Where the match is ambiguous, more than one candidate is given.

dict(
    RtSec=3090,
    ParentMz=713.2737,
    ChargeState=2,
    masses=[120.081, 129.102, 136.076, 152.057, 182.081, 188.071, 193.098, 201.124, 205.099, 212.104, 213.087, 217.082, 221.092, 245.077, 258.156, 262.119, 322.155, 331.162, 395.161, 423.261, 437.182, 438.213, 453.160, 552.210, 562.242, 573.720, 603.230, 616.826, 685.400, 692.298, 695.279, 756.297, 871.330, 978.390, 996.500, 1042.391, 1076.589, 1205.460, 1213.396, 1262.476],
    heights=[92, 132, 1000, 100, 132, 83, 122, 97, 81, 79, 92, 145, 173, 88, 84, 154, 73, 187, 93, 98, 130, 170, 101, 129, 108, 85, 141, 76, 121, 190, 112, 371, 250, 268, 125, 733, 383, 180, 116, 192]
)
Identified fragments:
- 322.155: y2 +RM[Oxidation]
- 437.182: y3 +D
- 552.210: y4 +D
- 756.297: y6 +GF
- 871.330: y7 +D
- 1042.391: y9 +GN
- 1205.460: y10 +Y
- 603.230: y10++
- 1262.476: y11 +G
- 221.092: b2 +YG
- 258.156: y2-CH4SO
- 692.298: y6-CH4SO
- 978.390: y9-CH4SO
- 193.098: a2
- 205.099: int. GF
- 120.081: F immonium
- 136.076: Y immonium
ID: YGYGNDGFDDRM[Oxidation]
Assignment confidence: secure, 99%
Also possible: n/a
Mods: oxidation on M12
Matched intensity: 59%
Protein: Heterogeneous nuclear ribonucleoprotein H3 (HNRNPH3, P31942)
Residues: 159-170
Protein's organism: Homo sapiens
Residues the ladder does not order: G4-N5, G7-F8, R11-M12

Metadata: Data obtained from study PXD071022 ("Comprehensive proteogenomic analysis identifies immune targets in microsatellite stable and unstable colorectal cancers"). Sampled organism(s): Homo sapiens. Sample conditions: material: primary tumor tissue (large intestine); clinical group: colorectal adenocarcinoma; extract: HLA class I peptides (W6/32 immunoprecipitation). Take into account that no protease digestion was applied to these peptides. Source instrument: Orbitrap Ascend.